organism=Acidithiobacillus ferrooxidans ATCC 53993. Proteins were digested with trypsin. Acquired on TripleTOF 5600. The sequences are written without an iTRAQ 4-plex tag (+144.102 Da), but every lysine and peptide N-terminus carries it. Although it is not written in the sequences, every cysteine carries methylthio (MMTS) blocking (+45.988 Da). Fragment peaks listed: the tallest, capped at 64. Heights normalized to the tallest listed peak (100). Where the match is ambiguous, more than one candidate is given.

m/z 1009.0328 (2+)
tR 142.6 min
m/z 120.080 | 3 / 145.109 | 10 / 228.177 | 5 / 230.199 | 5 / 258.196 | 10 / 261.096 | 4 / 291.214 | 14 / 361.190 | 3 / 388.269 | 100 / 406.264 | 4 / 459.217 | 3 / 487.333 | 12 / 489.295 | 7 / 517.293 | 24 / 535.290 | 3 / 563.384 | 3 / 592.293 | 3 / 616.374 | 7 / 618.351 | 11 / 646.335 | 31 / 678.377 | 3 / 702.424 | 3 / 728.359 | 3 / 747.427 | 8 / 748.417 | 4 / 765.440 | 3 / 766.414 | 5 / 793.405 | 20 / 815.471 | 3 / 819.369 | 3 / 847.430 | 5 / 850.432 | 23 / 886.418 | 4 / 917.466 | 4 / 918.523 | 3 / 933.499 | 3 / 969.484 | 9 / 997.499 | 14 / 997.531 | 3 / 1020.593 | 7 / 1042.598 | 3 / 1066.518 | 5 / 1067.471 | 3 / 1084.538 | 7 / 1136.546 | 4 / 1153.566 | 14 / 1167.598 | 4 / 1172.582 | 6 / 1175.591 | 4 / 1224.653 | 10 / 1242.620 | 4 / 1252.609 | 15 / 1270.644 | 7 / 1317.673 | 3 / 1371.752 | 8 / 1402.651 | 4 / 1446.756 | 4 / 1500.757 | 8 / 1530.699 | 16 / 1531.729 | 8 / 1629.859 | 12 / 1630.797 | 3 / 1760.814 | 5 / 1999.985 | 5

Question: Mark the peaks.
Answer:
291.214 y(1) +K
388.269 y(2) +P
487.333 y(3) +V
616.374 y(4) +E
747.427 y(5) +M
1167.598 y(9)
1224.653 y(10) +G
1500.757 y(12) +EF
258.196 b(1) +L
517.293 b(3) +MQ
646.335 b(4) +E
793.405 b(5) +F
850.432 b(6) +G
997.499 b(7) +F
1084.538 b(8) +S
1270.644 b(10) +SV
1530.699 b(12) +ME
1066.518 b(8)-H2O
1153.566 b(9)-H2O
1252.609 b(10)-H2O
230.199 a(1)
489.295 a(3)
120.080 F immonium
145.109 tag ion

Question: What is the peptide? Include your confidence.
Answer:
#1 LMQEFGFSSVMEVPK (confidence 99%)

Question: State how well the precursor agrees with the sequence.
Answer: The error is +10.2 ppm relative to the theoretical m/z of 1009.0225.

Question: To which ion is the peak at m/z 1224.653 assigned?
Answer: m/z: 1224.653 | Ion: y(10) | Description: the last 10 residues (GFSSVMEVPK), charge 1+

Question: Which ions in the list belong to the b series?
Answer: b1, b3, b4, b5, b6, b7, b8, b10 and b12.